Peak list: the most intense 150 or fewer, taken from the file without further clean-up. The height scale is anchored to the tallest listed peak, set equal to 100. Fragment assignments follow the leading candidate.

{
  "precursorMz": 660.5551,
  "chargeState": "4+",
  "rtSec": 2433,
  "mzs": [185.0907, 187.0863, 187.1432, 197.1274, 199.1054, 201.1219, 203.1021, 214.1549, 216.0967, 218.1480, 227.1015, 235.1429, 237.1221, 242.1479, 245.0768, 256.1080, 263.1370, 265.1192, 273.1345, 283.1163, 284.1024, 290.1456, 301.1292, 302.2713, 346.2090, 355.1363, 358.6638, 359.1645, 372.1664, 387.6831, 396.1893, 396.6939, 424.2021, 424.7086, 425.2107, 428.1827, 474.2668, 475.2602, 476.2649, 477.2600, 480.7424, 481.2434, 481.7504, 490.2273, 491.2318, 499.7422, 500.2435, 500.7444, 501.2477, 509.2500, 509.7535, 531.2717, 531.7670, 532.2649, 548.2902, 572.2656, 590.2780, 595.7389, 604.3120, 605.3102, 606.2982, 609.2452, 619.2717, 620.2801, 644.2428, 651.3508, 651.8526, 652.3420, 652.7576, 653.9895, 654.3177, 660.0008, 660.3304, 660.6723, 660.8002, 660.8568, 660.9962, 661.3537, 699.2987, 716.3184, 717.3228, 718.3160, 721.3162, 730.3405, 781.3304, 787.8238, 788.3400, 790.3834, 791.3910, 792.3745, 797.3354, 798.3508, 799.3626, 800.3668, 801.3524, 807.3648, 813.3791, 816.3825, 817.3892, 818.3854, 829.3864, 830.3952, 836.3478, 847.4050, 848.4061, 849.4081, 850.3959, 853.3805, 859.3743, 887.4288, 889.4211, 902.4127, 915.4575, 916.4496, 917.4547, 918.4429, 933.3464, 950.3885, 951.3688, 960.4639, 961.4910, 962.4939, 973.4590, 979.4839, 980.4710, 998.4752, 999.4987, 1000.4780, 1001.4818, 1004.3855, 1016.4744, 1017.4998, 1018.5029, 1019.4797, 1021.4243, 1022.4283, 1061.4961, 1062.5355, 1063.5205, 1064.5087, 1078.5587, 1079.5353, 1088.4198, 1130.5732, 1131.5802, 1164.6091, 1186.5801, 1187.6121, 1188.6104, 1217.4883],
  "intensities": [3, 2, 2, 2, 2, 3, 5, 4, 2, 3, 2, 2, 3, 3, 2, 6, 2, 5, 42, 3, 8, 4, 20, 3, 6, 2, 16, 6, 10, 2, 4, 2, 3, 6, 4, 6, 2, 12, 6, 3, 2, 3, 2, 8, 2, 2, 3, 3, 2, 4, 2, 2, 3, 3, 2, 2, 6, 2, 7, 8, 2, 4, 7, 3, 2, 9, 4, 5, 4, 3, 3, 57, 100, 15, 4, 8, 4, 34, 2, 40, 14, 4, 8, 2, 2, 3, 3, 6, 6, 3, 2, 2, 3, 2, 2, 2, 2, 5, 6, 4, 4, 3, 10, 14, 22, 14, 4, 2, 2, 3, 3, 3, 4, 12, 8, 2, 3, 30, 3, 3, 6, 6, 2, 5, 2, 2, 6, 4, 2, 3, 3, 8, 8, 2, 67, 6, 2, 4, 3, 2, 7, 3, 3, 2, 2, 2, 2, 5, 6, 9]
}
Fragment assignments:
y2 +DR 290.1456
y4 +AE 490.2273
y5 +E 619.2717
y6 +P 716.3184
y6++ 358.6638
y8 +SL 916.4496
y9 +T 1017.4998
y9++ 509.2500
y14++ 813.3791
b2 +TT 203.1021
y5-H2O++ 301.1292
y6-NH3 699.2987
y9-NH3 1000.4780
y9-H2O++ 500.2435
b2-H2O 185.0907
b15-H2O++ 853.3805
y6++ M+1 359.1645
y4 M+1 491.2318
y9-H2O++ M+1 500.7444
y9-H2O++ M+2 501.2477
y9++ M+1 509.7535
y5 M+1 620.2801
y6 M+1 717.3228
y8 M+1 917.4547
y9-NH3 M+1 1001.4818
y9 M+1 1018.5029
Putative peptide: TTQSSFTNFHKDNNTSLPEAEDR (probable)
Modified residues: none | Molecular formula: C110H167N33O43 | Mass error: +0.7 ppm | Bond coverage: 8 of 22 | Neutral mass: 2638.191 Da
Likely also present: NWANDMDEGAAK, charge 2, m/z 661.28; its peaks: y4 346.2090, b3 372.1664, y6 590.2780, y7 721.3162, y8 836.3478, y9 950.3885, y10 1021.4243

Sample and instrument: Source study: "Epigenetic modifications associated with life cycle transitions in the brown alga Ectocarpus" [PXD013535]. The sample comes from Ectocarpus siliculosus. Recorded for this sample: strain: Ec32; material: histones from isolated nuclei; extract: acid-extracted histones, SDS-PAGE gel band, protease digest. The proteins underwent trypsin digestion. Acquired on Q Exactive HF-X with HCD.